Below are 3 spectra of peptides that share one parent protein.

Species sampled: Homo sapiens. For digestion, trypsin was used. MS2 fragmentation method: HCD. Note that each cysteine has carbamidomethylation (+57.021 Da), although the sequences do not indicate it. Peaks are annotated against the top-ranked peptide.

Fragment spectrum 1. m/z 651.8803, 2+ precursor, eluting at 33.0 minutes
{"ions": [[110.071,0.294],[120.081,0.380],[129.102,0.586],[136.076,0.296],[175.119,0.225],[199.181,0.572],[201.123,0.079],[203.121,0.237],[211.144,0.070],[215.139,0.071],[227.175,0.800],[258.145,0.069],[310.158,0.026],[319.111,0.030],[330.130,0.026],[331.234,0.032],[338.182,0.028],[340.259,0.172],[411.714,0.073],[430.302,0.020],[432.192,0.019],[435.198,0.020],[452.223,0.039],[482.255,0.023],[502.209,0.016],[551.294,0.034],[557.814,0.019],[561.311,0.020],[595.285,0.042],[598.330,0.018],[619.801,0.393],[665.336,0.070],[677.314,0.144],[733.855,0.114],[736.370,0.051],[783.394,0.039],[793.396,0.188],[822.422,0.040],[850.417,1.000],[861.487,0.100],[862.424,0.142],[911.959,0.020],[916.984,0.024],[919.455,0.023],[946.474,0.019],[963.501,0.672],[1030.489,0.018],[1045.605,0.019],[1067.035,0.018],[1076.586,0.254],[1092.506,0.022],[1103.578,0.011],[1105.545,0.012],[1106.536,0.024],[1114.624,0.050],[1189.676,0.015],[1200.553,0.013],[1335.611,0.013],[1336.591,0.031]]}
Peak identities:
175.119,y1 +R
338.182,y2 +Y
452.223,y3 +N
551.294,y4 +V
665.336,y5 +N
736.370,y6 +A
793.396,y7 +G
850.417,y8 +G
963.501,y9 +L
482.255,y9^2+
1076.586,y10 +I
1189.676,y11 +L
227.175,b2 +LL
340.259,b3 +I
435.198,y3-NH3
946.474,y9-NH3
199.181,a2
136.076,imm. Y
Call: LLILGGANVNYR [near certain, 99%]

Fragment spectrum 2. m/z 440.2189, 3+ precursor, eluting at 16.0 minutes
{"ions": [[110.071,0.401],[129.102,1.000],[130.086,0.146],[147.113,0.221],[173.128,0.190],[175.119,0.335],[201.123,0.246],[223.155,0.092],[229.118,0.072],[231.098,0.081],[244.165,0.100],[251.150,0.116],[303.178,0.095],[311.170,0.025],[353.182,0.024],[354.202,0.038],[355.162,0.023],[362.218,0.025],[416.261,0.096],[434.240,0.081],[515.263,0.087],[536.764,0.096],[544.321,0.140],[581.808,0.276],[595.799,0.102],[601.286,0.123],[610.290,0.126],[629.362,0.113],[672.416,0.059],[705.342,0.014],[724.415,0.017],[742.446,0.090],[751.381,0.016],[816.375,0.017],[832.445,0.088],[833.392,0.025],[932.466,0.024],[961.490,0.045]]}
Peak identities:
175.119,y1 +R
303.178,y2 +Q
416.261,y3 +L
544.321,y4 +Q
672.416,y5 +K
832.445,y6 +C
961.490,y7 +E
610.290,y9^2+ +EE
229.118,b2 +VE
536.764,y8-H2O^2+
601.286,y9-H2O^2+
201.123,a2
Call: VEEECKQLQR [near certain, 99%]

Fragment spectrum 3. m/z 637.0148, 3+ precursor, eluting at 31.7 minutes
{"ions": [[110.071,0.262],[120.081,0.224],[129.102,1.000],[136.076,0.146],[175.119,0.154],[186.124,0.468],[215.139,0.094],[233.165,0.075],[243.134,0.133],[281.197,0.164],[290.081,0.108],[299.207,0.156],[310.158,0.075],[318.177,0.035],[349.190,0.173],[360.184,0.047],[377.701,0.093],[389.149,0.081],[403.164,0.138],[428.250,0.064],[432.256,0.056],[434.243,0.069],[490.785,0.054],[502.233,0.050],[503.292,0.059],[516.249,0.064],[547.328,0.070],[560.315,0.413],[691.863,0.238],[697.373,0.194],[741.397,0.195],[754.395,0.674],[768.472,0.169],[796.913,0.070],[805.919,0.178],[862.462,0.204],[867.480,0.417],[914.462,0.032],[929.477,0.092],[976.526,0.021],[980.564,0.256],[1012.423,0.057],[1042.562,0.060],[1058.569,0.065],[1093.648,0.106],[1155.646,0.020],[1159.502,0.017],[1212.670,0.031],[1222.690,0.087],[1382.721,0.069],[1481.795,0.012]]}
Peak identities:
175.119,y1 +R
432.256,y4 +AVS
503.292,y5 +A
560.315,y6 +G
697.373,y7 +H
349.190,y7^2+
754.395,y8 +G
377.701,y8^2+
867.480,y9 +L
434.243,y9^2+
980.564,y10 +L
490.785,y10^2+
1093.648,y11 +L
547.328,y11^2+
1222.690,y12 +E
1382.721,y13 +C
691.863,y13^2+
1481.795,y14 +V
741.397,y14^2+
805.919,y15^2+ +E
862.462,y16^2+ +L
186.124,b2 +GK
299.207,b3 +L
428.250,b4 +E
929.477,b8
1042.562,b9 +L
1155.646,b10 +L
1212.670,b11 +G
796.913,y15-H2O^2+
281.197,b3-H2O
215.139,int LE-CO
243.134,int LE
290.081,int CE
389.149,int EVC
403.164,int CEL
502.233,int LEVC
516.249,int CELL
110.071,imm. H
Call: GKLEVCELLLGHGAAVSR [near certain, 99%]

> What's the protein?
Protein TANC1 (TANC1, Q9C0D5).